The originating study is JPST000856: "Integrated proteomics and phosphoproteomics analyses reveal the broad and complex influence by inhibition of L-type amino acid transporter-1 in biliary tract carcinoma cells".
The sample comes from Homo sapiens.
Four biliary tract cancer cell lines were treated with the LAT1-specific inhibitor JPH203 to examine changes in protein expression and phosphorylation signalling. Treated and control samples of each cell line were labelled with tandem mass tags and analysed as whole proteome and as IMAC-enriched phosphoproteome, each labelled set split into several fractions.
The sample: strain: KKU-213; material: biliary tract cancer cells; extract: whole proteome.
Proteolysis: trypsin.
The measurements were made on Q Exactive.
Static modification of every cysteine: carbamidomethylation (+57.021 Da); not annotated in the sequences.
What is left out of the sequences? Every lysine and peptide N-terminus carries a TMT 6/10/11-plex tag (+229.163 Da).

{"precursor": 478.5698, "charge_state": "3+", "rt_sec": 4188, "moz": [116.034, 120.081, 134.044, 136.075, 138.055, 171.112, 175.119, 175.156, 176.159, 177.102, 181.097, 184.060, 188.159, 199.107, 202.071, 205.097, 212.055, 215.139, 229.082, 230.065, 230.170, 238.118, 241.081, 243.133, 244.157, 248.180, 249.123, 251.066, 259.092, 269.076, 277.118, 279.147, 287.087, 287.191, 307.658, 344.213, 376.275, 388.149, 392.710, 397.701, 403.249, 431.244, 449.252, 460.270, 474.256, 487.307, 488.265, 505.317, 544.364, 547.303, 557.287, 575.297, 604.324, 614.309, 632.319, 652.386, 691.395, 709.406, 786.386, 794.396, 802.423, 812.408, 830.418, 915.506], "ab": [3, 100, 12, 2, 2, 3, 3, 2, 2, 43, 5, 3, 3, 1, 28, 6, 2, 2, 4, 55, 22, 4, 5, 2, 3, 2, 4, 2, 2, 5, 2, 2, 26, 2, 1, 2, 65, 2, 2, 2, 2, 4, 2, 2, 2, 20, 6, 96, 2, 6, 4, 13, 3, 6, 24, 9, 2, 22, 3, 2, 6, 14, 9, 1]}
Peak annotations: y1 134.04; b1 287.19; b2 344.21; b3 431.24; b4 488.27; b5 575.30; b6 632.32; b8 830.42; y1-H2O 116.03; b5-H2O 557.29; b6-H2O 614.31; b8-H2O 812.41; a3 403.25; a4 460.27; a5 547.30; a6 604.32; a8 802.42; tag ion 230.17
Candidate sequences:
- GGSGSGPTIEEVD: 90%
PTMs: only the fixed ones
Formula: C56[13C]4H97N14[15N]O25
Error: -0.6 ppm
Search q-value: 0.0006
Protein match: Heat shock 70 kDa protein 1A (HSPA1A, P0DMV8)
Residues: 629-641
Species: Homo sapiens
Neutral mass: 1432.688 Da